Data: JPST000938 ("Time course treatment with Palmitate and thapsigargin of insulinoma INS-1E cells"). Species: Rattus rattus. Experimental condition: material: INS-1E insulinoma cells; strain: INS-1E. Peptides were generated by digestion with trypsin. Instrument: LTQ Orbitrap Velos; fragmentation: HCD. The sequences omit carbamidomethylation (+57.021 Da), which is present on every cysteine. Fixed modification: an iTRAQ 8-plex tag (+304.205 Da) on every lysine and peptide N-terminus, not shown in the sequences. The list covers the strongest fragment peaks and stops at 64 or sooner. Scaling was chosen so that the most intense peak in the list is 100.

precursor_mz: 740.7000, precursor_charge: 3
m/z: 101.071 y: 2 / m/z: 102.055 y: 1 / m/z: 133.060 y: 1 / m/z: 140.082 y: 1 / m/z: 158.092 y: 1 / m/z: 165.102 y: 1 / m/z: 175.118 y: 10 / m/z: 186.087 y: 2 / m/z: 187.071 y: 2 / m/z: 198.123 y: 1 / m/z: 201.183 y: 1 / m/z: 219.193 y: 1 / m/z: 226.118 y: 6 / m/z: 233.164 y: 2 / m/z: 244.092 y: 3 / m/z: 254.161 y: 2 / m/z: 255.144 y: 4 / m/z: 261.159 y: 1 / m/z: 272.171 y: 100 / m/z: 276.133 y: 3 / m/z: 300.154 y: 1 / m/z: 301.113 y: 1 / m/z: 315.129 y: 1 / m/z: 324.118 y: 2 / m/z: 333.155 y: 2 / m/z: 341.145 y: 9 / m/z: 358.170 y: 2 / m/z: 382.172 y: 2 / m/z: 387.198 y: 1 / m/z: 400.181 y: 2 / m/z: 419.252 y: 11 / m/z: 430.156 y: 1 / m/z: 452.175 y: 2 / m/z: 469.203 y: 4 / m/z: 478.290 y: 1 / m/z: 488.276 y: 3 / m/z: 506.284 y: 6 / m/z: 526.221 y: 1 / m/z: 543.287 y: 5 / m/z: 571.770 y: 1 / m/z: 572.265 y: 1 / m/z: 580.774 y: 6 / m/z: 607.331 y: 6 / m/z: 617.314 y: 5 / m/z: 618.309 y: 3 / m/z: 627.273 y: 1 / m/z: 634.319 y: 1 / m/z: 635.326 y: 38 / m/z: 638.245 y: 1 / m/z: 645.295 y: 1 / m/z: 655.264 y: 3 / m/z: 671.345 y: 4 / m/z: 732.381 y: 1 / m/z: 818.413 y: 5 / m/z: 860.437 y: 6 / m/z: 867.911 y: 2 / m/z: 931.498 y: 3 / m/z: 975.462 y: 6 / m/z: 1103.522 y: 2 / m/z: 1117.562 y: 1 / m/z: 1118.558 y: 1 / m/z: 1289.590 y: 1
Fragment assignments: 175.118: y1 +R | 272.171: y2 +P | 387.198: y3 +D | 543.287: y5 +GV | 671.345: y6 +Q | 818.413: y7 +F | 931.498: y8 +L | 1117.562: y10 +GE | 572.265: y15 3+ | 419.252: b1 +N | 506.284: b2 +S | 635.326: b3 +E | 732.381: b4 +P | 860.437: b5 +Q | 975.462: b6 +D | 1103.522: b7 +Q | 1289.590: b9 +GE | 158.092: y1-NH3 | 254.161: y2-H2O | 255.144: y2-NH3 | 488.276: b2-H2O | 617.314: b3-H2O | 478.290: a2 | 607.331: a3 | 186.087: int QG | 187.071: int GE | 198.123: int PQ-CO | 226.118: int PQ | 233.164: int LF-CO | 244.092: int QD | 261.159: int LF | 276.133: int FQ | 300.154: int GEL | 301.113: int DQG | 315.129: int QGE | 333.155: int FQG | 341.145: int PQD | 400.181: int QGVD | 430.156: int DQGE | 469.203: int PQDQ | 526.221: int PQDQG | 655.264: int PQDQGE | 101.071: immonium Q | 102.055: immonium E | 618.309: b3-H2O 13C | 1118.558: y10 13C
Peptide matches:
  NSEPQDQGELFQGVDPR | 0.99
Modified residues: only the fixed ones | Molecular formula: C87[13C]7H146N27[15N]O34 | Precursor mass error: +0.9 ppm | Explained intensity: 91% | Backbone bonds with an ion: 14 of 16 | From protein: Neurosecretory protein VGF (Vgf, P20156) | Position in protein: 65-81 | Observed mass: 2219.078 Da | Order taken from the database: G8-E9, G13-V14